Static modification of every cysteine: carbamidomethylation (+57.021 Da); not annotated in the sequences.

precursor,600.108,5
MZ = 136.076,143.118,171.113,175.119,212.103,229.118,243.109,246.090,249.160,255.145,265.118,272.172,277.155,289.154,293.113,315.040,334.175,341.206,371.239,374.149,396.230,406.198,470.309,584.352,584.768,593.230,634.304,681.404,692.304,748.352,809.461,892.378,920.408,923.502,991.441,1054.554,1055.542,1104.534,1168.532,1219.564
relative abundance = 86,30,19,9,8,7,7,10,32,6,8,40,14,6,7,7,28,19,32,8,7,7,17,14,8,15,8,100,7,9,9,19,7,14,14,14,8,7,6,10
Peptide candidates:
  AVYLGELPHDQDVVEYIMNQPNVVPR isolated at M+1 | 90%
Mods: none
Calculated monoisotopic mass: 2994.4909 Da
Share of listed intensity explained: 83%
Protein match: UDP-glucose:glycoprotein glucosyltransferase 1 (UGGT1, Q9NYU2)
Protein's organism: Homo sapiens
Precursor neutral mass: 2995.504 Da (M+1 peak)
Order not fixed by the main ion series: A1-V2, L4-I17
Fragment annotation: imm(Y) = 136.076, a2+ = 143.118, b2+ = 171.113, y1+ = 175.119, internal PN = 212.103, internal VE = 229.118, internal NQ = 243.109, internal MN = 246.090, internal YL-CO = 249.160, y2-NH3+ = 255.145, internal EY-CO = 265.118, y2+ = 272.172, internal YL = 277.155, internal EY = 293.113, b3+ = 334.175, y6++ = 341.206, y3+ = 371.239, internal MNQ = 374.149, internal EYI = 406.198, y4+ = 470.309, y5+ = 584.352, internal PHDQD = 593.230, y6+ = 681.404, internal PHDQDV = 692.304, y7+ = 809.461, y8+ = 923.502, y9+ = 1054.554

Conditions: Sample source (organism): Homo sapiens. The peptides come from proteins digested with trypsin. Fragmentation = HCD.